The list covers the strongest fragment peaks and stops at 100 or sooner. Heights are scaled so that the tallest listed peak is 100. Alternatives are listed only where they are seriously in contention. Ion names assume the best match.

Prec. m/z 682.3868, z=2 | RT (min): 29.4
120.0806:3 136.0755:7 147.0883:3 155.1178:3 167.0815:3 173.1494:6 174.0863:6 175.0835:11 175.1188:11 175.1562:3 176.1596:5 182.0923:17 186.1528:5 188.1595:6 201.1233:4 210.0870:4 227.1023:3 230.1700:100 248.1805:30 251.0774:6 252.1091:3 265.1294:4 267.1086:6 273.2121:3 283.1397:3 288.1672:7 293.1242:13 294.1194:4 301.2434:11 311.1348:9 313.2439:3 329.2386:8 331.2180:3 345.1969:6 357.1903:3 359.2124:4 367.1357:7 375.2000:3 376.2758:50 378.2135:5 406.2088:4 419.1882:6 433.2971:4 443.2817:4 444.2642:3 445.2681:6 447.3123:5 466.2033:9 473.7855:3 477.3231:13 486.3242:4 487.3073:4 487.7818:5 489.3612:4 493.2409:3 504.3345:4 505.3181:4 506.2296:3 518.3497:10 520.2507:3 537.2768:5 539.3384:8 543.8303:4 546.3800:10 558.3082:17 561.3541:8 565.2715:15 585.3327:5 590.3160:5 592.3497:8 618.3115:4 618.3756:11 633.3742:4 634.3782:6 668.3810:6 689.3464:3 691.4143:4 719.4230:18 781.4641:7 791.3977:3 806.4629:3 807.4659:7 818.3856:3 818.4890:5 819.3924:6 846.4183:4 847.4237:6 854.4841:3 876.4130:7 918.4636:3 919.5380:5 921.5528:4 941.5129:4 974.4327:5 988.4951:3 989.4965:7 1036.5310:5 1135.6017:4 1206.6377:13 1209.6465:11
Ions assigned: 230.1700 -> whole tag, 301.2434 -> a1, 329.2386 -> b1, 376.2758 -> y1, 443.2817 -> b2, 489.3612 -> y2, 546.3800 -> y3, 558.3082 -> b3, 689.3464 -> b4, 806.4629 -> y5, 818.3856 -> b5, 988.4951 -> b7
Candidates, best first: {"[+229.1629]-VNDMEGIK[+229.1629]": 0.99}
Calculated monoisotopic mass: 1362.7583 Da
Mass error: +0.6 ppm
Backbone bonds with an ion: 7 of 7
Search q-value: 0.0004
Taxon: Rattus norvegicus
Observed mass: 1362.759 Da
Residues whose order the peaks leave open: none

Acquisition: In terms of species, the sample is from Rattus norvegicus. The sample: material: whole brain. The protein sample was treated with trypsin for digestion. Run on Orbitrap Fusion, fragmented with HCD.